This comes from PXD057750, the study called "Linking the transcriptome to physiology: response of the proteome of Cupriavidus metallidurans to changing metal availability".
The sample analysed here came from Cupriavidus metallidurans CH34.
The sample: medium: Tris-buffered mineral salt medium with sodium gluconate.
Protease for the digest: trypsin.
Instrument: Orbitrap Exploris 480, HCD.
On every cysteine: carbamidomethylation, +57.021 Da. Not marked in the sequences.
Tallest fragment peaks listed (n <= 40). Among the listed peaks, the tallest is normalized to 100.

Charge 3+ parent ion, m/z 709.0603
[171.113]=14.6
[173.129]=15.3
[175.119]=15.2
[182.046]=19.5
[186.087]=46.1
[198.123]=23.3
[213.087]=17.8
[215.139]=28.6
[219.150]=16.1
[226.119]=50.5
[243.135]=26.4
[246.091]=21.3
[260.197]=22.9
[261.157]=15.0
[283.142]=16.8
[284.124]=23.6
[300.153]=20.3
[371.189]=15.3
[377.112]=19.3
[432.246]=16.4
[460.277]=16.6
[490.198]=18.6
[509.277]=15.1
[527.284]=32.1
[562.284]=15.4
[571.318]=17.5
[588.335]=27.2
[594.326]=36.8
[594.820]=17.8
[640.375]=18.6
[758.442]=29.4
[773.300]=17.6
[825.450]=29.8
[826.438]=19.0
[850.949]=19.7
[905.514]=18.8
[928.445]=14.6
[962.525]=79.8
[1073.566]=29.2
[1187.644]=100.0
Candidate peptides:
- IEGAVGIGQIPQGFGIQAELK	high, 99%
PTMs: none
Elemental formula: C96H157N25O29
Calculated mass: 2124.1579 Da
Bonds covered: 13 of 20
Observed mass: 2124.159 Da
Order not fixed by the main ion series: I1-E2, V5-G6, G8-Q9, P11-Q12, G15-I16, A18-E19, L20-K21
Matched peaks:
m/z 171.113: internal-AV
m/z 186.087: internal-GQ
m/z 198.123: internal-PQ-CO
m/z 215.139: a2
m/z 226.119: internal-PQ
m/z 243.135: b2
m/z 260.197: y2
m/z 283.142: internal-PQG
m/z 300.153: b3
m/z 371.189: b4
m/z 460.277: y4
m/z 509.277: b6-H2O
m/z 527.284: b6
m/z 571.318: y5-NH3
m/z 588.335: y5
m/z 594.326: y11²⁺
m/z 640.375: b7
m/z 758.442: y7
m/z 825.450: b9
m/z 905.514: y8
m/z 962.525: y9
m/z 1073.566: y10-NH3
m/z 1187.644: y11